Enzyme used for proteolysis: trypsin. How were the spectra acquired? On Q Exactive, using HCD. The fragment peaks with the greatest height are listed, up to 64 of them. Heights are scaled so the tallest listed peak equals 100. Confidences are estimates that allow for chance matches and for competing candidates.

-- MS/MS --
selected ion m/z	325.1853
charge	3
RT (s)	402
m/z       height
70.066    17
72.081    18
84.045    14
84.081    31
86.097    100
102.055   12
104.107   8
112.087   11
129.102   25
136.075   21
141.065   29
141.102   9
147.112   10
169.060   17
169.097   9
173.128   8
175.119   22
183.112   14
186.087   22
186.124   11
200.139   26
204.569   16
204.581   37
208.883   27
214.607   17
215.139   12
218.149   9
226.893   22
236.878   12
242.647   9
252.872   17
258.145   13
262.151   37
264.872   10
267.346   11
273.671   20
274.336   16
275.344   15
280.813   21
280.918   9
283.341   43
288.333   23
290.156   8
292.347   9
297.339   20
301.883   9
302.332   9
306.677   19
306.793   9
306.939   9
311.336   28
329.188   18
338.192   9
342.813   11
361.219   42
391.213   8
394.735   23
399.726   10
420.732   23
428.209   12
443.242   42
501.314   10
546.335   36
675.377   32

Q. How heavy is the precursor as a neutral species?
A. Take the m/z, subtract 1.00728, multiply what remains by 3, and you get 972.534 Da.

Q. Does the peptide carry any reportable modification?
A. Yes, record carbamidomethylation on K5.

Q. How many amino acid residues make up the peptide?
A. 8 residues in total.

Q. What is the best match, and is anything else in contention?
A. ANLEK(+57.02)VSR
Estimated probability: 0.90

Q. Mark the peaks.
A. Imm-V 72.081 | Imm-E-H2O 84.045 | Imm-L/I 86.097 | Imm-E 102.055 | Imm-R-NH3 112.087 | b(2)-NH3 169.060 | y(1) 175.119 | b(2) 186.087 | y(2) 262.151 | y(4)(2+) 273.671 | y(5)-H2O(2+) 329.188 | y(5)(2+) 338.192 | y(3) 361.219 | b(7)-H2O(2+) 391.213 | y(6)(2+) 394.735 | b(4) 428.209 | y(7)-NH3(2+) 443.242 | y(4) 546.335 | y(5) 675.377